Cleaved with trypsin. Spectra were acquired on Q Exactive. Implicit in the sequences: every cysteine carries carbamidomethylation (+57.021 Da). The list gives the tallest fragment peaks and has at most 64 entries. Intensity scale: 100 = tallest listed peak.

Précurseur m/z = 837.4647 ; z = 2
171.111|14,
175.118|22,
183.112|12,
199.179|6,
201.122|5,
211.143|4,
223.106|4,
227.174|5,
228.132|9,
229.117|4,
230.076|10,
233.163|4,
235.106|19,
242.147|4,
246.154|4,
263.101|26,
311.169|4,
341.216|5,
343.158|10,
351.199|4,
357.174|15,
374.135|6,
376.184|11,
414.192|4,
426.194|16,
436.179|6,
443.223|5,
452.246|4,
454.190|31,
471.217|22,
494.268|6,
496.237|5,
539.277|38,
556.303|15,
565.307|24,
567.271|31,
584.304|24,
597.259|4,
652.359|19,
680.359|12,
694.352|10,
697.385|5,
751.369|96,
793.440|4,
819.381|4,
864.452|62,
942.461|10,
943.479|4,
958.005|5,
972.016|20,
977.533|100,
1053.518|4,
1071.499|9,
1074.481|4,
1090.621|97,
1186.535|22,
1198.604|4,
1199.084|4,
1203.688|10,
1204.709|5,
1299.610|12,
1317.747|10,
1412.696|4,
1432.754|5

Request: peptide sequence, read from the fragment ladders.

Precursor: m/z 837.4647; charge: 2+; neutral mass: 1672.915 Da.

y ions read from the C-terminal end; the starting point is water plus a proton (19.018):
y1 175.118: +156.100 = R
y(n) 494.268: +319.150 = perhaps R + Y (order unknown)
y(n) 565.307: +71.039 = A
y(n) 694.352: +129.045 = E
y(n) 751.369: +57.017 = G
y(n) 864.452: +113.083 = L/I
y(n) 977.533: +113.081 = L/I
y(n) 1090.621: +113.088 = L/I
y(n) 1203.688: +113.067 = L/I
y(n) 1317.747: +114.059 = N
Delta mass, final y ion to intact peptide (MH+): 356.18 = an unresolved gap

In the b series, reading runs from the N-terminus and begins at a proton (1.007):
b2 171.111: +170.104 = perhaps A + V, or G + L/I (order unknown)
b3 242.147: +71.036 = A
b4 357.174: +115.027 = D
b5 471.217: +114.043 = N
b6 584.304: +113.087 = L/I
b7 697.385: +113.081 = L/I

Putting the steps together: {170.104}ADNLLLLGEA{319.150}R. This is not a full sequence. Leu and Ile weigh the same, so both are written L.

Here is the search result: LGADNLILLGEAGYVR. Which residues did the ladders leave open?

Gap 170.104 -> LG (170.106)
Gap 319.150 -> GYV (319.153)
Whole peptide: calculated 1672.915 Da, measured 1672.915.

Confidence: 0.99
Peak annotations:
* 175.12 = y1
* 494.27 = y4
* 565.31 = y5
* 694.35 = y6
* 751.37 = y7
* 864.45 = y8
* 977.53 = y9
* 1090.62 = y10
* 1203.69 = y11
* 1317.75 = y12
* 171.11 = b2
* 242.15 = b3
* 357.17 = b4
* 471.22 = b5
* 584.30 = b6
* 697.39 = b7
* 454.19 = b5-NH3
* 567.27 = b6-NH3
* 680.36 = b7-NH3
* 793.44 = b8-NH3
* 443.22 = a5
* 556.30 = a6
* 199.18 = int. LI-CO
* 227.17 = int. LI
* 228.13 = int. NL
* 230.08 = int. DN
* 341.22 = int. NLI
* 343.16 = int. DNL